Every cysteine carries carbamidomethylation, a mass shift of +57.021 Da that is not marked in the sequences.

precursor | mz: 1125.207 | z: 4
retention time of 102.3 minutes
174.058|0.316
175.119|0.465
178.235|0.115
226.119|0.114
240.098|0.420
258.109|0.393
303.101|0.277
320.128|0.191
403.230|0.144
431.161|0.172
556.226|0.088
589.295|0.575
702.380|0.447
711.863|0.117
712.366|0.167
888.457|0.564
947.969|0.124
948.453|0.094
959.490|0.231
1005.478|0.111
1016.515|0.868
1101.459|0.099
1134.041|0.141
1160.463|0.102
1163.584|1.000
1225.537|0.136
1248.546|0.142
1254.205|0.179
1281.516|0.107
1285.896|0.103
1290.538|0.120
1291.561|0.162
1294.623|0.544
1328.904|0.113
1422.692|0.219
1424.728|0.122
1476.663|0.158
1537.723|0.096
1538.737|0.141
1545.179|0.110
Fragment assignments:
175.119: y1 +R
403.230: y3 +LD
589.295: y5 +GE
702.380: y6 +L
888.457: y7 +W
959.490: y8 +A
1016.515: y9 +G
1163.584: y10 +F
1294.623: y11 +M
711.863: y12²⁺ +K
174.058: b1 +[Acetyl]-M
303.101: b2 +E
431.161: b3 +Q
240.098: internal EQ-H2O
258.109: internal EQ
712.366: y12²⁺ iso1
Candidate sequences:
* [Acetyl]-MEQLS[Phospho]DEEIDHGAEEDS[Phospho]DKEDQDLDKMFGAWLGELDR, 90%
PTMs: acetylation on the N-terminus, phosphorylation on S5 and phosphorylation on S17
Chemical formula: C181H275N47O79P2S2
Calculated mass: 4496.7863 Da
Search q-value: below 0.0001
Protein match: Ras association (RalGDS/AF-6) and pleckstrin homology domains 1 (Raph1, F2Z3U3)
Organism: Mus musculus
Neutral mass: 4496.799 Da

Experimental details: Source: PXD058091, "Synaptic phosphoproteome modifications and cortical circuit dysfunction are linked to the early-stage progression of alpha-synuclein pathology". The sample derives from Mus musculus. Proteolytic enzyme: trypsin. How were the spectra acquired? On Orbitrap Fusion Lumos, using HCD.